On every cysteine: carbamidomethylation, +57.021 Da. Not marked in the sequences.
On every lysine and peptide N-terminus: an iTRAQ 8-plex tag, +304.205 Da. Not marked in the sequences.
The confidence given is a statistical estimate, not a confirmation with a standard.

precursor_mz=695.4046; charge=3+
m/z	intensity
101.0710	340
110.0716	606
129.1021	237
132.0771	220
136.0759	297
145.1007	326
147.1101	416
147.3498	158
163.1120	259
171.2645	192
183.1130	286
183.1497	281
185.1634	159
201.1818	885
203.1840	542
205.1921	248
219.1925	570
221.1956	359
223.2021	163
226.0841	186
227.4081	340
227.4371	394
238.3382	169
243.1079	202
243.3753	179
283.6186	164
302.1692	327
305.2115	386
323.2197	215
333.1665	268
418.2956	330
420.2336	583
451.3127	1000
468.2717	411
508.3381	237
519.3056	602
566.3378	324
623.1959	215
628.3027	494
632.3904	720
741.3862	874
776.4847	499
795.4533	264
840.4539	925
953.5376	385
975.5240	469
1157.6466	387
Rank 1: YCLVILNQPLDK (prob. 0.99)
Modifications: only the fixed ones | Precursor error: -2.0 ppm | Share of listed intensity explained: 33% | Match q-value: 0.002 | Precursor neutral mass: 2083.192 Da
Interpreted peaks: 451.3127 [y1], 566.3378 [y2], 776.4847 [y4], 468.2717 [b1], 628.3027 [b2], 741.3862 [b3], 840.4539 [b4], 953.5376 [b5], 101.0710 [Q immonium], 136.0759 [Y immonium], 305.2115 [tag ion]

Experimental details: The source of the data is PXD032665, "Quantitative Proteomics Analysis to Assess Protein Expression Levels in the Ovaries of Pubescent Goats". The sample was prepared from Capra hircus. Conditions of this sample: strain: Anhui white goat; material: ovary; itraq mix: prepubertal and pubertal ovaries. Proteins were proteolysed with trypsin. The instrument used was Q Exactive HF.